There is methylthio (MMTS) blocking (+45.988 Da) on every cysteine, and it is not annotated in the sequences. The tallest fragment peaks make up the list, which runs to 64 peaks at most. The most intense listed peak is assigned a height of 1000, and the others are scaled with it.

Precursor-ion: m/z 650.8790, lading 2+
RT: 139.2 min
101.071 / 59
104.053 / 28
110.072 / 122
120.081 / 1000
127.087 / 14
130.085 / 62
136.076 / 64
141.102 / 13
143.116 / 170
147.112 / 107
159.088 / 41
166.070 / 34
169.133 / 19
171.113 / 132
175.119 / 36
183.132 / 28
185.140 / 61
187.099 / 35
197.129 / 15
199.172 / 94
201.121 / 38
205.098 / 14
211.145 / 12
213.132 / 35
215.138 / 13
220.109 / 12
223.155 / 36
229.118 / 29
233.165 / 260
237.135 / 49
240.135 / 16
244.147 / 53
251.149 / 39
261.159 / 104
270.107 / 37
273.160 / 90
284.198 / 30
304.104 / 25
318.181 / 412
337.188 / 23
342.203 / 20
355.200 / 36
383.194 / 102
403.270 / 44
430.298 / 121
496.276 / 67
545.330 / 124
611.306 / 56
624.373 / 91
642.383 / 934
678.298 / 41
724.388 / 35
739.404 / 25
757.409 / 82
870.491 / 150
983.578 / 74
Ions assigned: 120.081: imm F, 130.085: y1-NH3, 143.116: a2, 147.112: y1, 171.113: b2, 229.118: int. ID, 233.165: int. LF-CO, 261.159: int. LF, 270.107: int. PN(deam)G, 284.198: int. GII, 318.181: b3, 342.203: int. IID, 383.194: int. PN(deam)GI, 430.298: y4, 496.276: int. PN(deam)GII, 545.330: y5, 642.383: y6, 739.404: y7-H2O, 757.409: y7, 870.491: y8, 983.578: y9
Proposed sequence: GLFIIDPN(deam)GIIK 0.99
Mods: deamidation on N8 | Mass error: -0.3 ppm | Share of listed intensity explained: 74% | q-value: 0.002 | Taxon: Gallus gallus | Precursor neutral mass: 1299.743 Da | Residues the ladder does not order: G1-L2, G9-I11

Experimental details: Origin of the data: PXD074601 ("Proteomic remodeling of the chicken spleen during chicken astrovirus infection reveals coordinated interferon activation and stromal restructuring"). Species: Gallus gallus. Digestion was done with trypsin. For these measurements the instrument was Q Exactive.